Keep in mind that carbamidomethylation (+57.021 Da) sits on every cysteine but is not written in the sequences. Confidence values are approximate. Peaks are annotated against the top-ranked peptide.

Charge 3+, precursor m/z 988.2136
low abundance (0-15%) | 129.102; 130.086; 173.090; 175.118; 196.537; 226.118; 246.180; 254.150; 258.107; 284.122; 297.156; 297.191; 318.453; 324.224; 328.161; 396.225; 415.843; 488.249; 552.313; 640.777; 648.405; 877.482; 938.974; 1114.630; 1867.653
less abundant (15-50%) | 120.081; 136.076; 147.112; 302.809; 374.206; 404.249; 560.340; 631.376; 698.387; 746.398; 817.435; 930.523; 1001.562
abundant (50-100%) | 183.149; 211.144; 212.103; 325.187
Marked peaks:
  147.112 y1
  246.180 y2
  404.249 y4
  560.340 y6
  631.376 y7
  746.398 y8
  817.435 y9
  930.523 y10
  1001.562 y11
  1114.630 y12
  211.144 b2
  374.206 b3
  698.387 b6
  129.102 y1-H2O
  130.086 y1-NH3
  183.149 a2
  173.090 internal AT
  212.103 internal PN
  258.107 internal AEG
  325.187 internal PNL
  328.161 internal GGNV
  488.249 internal LYPN
  552.313 internal PIIGGN
  648.405 internal PNLPII
  136.076 imm Y
Candidate sequences:
1) [Delta:H(2)C(2)]-ALYPNLPIIGGNVATAEGALALADAGVSAVK, 40%
2) another sequence or form, 60%
Measured neutral mass: 2961.619 Da

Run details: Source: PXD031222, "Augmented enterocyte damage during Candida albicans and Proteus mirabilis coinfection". Organisms in this study: Candida albicans and Proteus mirabilis HI4320. The sample: strain: HI4320; medium: KBM cell culture medium; treatment: none (unconditioned medium); time: 5 h. Cleaved with trypsin. Measured on Q Exactive HF.